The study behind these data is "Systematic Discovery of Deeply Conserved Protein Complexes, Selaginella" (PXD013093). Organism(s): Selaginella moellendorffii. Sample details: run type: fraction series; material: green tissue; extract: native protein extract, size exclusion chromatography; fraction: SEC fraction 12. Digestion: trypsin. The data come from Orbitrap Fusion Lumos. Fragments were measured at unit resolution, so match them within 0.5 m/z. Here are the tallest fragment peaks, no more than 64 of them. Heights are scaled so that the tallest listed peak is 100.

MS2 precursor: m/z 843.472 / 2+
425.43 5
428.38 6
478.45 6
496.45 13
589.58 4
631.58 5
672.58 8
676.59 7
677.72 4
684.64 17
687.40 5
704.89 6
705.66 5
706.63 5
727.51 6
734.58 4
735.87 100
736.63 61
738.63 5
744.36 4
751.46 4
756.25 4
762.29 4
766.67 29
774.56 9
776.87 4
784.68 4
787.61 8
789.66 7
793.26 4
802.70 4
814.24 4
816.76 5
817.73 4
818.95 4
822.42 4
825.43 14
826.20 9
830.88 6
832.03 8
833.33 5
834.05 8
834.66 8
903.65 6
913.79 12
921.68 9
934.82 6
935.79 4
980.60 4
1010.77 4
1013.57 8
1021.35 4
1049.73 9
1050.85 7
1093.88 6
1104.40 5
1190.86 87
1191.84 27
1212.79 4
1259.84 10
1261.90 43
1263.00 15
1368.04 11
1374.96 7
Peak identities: y6 (738.63); y8 (980.60); y9 (1093.88); y10 (1190.86); y11 (1261.90); y11++ (631.58); y12 (1374.96); y14++ (793.26); b4 (425.43); b5 (496.45); b7 (706.63); y13-H2O++ (735.87); b5-H2O (478.45); a10 (1049.73); y10 13C (1191.84); y11 13C (1263.00)
ID: TPLLAPIEIEEIGYK
Match confidence: almost certain, 99%
Modified residues: none; Calculated monoisotopic mass: 1684.9287 Da; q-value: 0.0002; Observed mass: 1684.929 Da